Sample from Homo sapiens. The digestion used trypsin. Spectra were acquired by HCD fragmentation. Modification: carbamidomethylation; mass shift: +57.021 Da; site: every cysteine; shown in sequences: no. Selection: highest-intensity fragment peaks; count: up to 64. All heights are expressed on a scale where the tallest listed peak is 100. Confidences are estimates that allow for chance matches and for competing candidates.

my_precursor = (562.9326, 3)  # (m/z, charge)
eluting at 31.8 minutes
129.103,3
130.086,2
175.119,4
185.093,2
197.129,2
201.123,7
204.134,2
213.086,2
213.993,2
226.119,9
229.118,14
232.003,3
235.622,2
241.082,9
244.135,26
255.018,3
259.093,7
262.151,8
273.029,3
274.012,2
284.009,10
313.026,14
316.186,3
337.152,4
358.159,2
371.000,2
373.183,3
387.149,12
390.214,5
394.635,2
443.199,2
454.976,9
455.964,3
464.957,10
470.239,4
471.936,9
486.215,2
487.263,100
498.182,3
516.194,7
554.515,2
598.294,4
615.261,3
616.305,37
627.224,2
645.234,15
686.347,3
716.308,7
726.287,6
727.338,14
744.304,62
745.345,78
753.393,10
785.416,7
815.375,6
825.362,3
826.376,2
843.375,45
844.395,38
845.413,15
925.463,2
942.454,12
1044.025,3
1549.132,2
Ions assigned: 175.119 is y1 +R, 262.151 is y2 +S, 390.214 is y3 +Q, 487.263 is y4 +P, 244.135 is y4 2+, 616.305 is y5 +E, 745.345 is y6 +E, 197.129 is b2 +VP, 486.215 is b5 +SSD, 615.261 is b6 +E, 744.304 is b7 +E, 843.375 is b8 +V, 470.239 is y4-NH3, 235.622 is y4-NH3 2+, 598.294 is y5-H2O, 727.338 is y6-H2O, 726.287 is b7-H2O, 825.362 is b8-H2O, 716.308 is a7, 815.375 is a8, 185.093 is PS internal, 201.123 is EV-CO internal, 226.119 is PQ internal, 229.118 is EV internal, 241.082 is EE-H2O internal, 259.093 is EE internal, 358.159 is EEV internal, 387.149 is PSSD internal, 516.194 is PSSDE internal, 645.234 is PSSDEE internal
Proposed peptides: {"VPSSDEEVVEEPQSR": "almost certain"}
Formula: C69H111N19O30; Mass error: +0.9 ppm; Protein's organism: Homo sapiens; Measured neutral mass: 1685.776 Da